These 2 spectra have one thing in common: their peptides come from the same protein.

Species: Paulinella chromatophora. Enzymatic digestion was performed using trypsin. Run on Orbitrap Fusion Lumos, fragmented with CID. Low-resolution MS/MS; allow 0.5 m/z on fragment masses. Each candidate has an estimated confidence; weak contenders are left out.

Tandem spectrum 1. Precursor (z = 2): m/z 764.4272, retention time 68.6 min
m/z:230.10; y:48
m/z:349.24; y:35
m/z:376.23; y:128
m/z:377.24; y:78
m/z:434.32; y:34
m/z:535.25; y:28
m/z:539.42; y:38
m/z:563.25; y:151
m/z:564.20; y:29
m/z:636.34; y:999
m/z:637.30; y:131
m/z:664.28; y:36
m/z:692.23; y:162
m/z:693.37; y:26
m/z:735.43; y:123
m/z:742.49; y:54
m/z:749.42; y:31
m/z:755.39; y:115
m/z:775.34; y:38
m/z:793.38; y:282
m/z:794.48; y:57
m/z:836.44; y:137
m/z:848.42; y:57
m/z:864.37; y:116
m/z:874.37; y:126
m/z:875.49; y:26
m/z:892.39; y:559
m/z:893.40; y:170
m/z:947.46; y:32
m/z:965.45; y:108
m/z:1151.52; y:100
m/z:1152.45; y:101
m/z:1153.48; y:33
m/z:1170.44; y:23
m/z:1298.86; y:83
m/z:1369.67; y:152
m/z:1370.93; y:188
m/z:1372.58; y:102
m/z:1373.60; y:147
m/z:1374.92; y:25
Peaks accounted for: 349.24 a1, 376.23 y1, 434.32 b2, 535.25 a3, 539.42 y2, 563.25 b3, 564.20 b3 isotope, 636.34 y3, 637.30 y3 isotope, 664.28 a4, 692.23 b4, 693.37 b4 isotope, 735.43 y4, 755.39 precursor-H2O++, 775.34 b5-H2O, 793.38 b5, 794.48 b5 isotope, 836.44 y5, 864.37 a6, 874.37 b6-H2O, 875.49 b6-H2O isotope, 892.39 b6, 893.40 b6 isotope, 947.46 y6-H2O, 965.45 y6, 1151.52 y8, 1152.45 b8, 1153.48 b8 isotope
Hits:
  [TMT6plex]-FGEETVPYK[TMT6plex]: 99%

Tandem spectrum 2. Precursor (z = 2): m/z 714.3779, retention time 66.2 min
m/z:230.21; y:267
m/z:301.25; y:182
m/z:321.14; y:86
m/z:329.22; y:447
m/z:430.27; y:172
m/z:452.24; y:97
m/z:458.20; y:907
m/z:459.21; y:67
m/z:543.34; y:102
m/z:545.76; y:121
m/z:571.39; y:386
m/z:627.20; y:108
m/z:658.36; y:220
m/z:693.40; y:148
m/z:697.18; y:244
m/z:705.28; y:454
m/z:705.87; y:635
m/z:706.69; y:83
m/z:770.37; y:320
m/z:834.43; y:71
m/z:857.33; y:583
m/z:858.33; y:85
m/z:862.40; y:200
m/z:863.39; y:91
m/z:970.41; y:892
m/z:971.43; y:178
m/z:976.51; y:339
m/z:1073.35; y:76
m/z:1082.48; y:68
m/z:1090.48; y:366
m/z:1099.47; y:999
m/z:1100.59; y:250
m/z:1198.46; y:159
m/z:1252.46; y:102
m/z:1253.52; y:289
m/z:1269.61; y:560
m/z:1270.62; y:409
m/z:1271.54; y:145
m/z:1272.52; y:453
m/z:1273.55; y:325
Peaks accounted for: 301.25 a1, 321.14 y2-NH3, 329.22 b1, 430.27 a2, 452.24 y3, 458.20 b2, 459.21 b2 isotope, 543.34 a3, 571.39 b3, 658.36 b4, 705.87 precursor-H2O++, 770.37 y6, 834.43 a6, 857.33 y7, 858.33 y7 isotope, 862.40 b6, 863.39 b6 isotope, 970.41 y8, 971.43 y8 isotope, 976.51 b7, 1073.35 b8-NH3, 1082.48 y9-NH3, 1090.48 b8, 1099.47 y9, 1100.59 y9 isotope, 1253.52 b9
Hits:
  [TMT6plex]-VEISGFNNYR: 99%

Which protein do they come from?
Phycobilisome linker polypeptide (cpcC, B1X535).

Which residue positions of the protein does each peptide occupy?
FGEETVPYK (142-150), VEISGFNNYR (235-244).

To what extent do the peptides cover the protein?
19 of the 281 residues, or 7%.